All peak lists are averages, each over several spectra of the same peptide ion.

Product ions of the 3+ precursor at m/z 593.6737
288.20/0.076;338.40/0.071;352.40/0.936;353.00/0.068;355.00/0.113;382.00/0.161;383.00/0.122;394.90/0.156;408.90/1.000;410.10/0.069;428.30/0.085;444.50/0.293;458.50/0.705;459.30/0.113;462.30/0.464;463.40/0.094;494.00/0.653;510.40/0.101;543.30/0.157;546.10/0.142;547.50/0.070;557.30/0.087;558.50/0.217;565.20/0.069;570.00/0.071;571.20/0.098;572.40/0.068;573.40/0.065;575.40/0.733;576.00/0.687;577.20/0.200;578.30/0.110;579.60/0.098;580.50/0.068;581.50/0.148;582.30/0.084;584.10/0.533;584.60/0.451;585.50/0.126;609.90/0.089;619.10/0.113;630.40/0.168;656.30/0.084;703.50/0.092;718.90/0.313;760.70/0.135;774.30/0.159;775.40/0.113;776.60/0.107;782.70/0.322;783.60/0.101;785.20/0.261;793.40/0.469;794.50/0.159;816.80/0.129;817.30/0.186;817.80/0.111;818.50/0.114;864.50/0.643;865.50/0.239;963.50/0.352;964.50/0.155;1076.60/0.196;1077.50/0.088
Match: RAPHIQLVAYSPWLK (0.99)
Elemental formula: C85H131N23O19
Theoretical neutral mass: 1777.9992 Da
Explained intensity: 55%
Assignments: 408.90 b7++, 352.40 b6++, 575.40 b5 or b10++, 458.50 b8++, 494.00 b9++, 864.50 y7, 793.40 y6, 462.30 b4, 963.50 y8, 865.50 y7 iso1, 1076.60 y9, 817.30 b14++, 630.40 y5, 794.50 y6 iso1, 543.30 y4, 964.50 y8 iso1, 760.70 b13++, 619.10 b11++, 463.40 b4 iso1, 703.50 b6, 609.90 b11-H2O++, 1077.50 y9 iso1, 428.30 y3-H2O, 288.20 b5++

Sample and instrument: The sample comes from Rattus norvegicus. Precursors were fragmented using CID. The fragment scans are low resolution (about ±0.5 m/z).